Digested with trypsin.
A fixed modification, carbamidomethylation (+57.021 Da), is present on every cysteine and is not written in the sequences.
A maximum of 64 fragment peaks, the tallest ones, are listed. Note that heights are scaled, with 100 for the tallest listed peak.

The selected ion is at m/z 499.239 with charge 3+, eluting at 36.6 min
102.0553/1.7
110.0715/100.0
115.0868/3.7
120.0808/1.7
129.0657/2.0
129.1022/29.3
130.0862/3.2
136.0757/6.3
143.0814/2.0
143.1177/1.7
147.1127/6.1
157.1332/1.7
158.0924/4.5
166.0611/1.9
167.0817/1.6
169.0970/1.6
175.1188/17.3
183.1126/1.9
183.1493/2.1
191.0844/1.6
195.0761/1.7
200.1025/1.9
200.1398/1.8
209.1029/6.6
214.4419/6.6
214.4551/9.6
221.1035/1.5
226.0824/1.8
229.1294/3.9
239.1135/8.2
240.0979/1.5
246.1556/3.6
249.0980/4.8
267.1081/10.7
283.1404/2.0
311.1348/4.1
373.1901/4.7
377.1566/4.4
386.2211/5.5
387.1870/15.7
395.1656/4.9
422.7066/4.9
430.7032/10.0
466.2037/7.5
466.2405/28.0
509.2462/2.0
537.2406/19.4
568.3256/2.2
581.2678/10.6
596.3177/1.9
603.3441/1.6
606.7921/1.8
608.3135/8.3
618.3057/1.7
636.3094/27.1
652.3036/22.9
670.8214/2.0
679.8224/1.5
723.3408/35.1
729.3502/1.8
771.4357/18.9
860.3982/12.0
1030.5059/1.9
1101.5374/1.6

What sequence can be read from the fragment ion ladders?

The precursor is at m/z 499.239, its charge is 3+, and its neutral mass is 1494.695 Da.

y ladder as read from the C-terminus, with water plus a proton (19.018) as the base:
y1 175.1188: +156.1010 = R
y ion 466.2405: +291.1217 = a gap that may be Q + Y (this step gives no order)
y ion 581.2678: +115.0273 = D
y ion 652.3036: +71.0358 = A
y ion 723.3408: +71.0372 = A
y ion 860.3982: +137.0574 = H
y ion 1030.5059: +170.1077 = a gap that may be A + V, or G + L/I (this step gives no order)
y ion 1101.5374: +71.0315 = A
The whole peptide (MH+) lies 394.17 above the last y ion, matching residues left unassigned

In the b series, reading runs from the N-terminus and begins at a proton (1.007):
b2 267.1081: +266.1008 = a gap that may be E + H (this step gives no order)
b3 395.1656: +128.0575 = Q
b4 466.2037: +71.0381 = A
b5 537.2406: +71.0369 = A
b6 636.3094: +99.0688 = V

Reading, N- to C-terminus: [266.1008 Da]QAAVHAAD[291.1217 Da]R (unresolved stretches are given as masses).

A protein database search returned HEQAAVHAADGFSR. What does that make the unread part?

266.1008 Da is HE, whose residues add up to 266.102.
291.1217 Da is GFS, whose residues add up to 291.122.
Peptide mass: 1494.696 Da (calculated).

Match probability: 0.99
Explained peaks: 175.1188 [y1] | 466.2405 [y4] | 581.2678 [y5] | 652.3036 [y6] | 723.3408 [y7] | 860.3982 [y8] | 430.7032 [y8²⁺] | 1030.5059 [y10] | 1101.5374 [y11] | 679.8224 [y13²⁺] | 267.1081 [b2] | 395.1656 [b3] | 466.2037 [b4] | 537.2406 [b5] | 636.3094 [b6] | 387.1870 [b7²⁺] | 422.7066 [b8²⁺] | 158.0924 [y1-NH3] | 606.7921 [y12-NH3²⁺] | 670.8214 [y13-H2O²⁺] | 249.0980 [b2-H2O] | 377.1566 [b3-H2O] | 239.1135 [a2] | 509.2462 [a5] | 608.3135 [a6] | 115.0868 [int. AA-CO] | 143.0814 [int. AA] | 200.1025 [int. QA] | 209.1029 [int. HA] | 102.0553 [imm. E] | 110.0715 [imm. H] | 120.0808 [imm. F]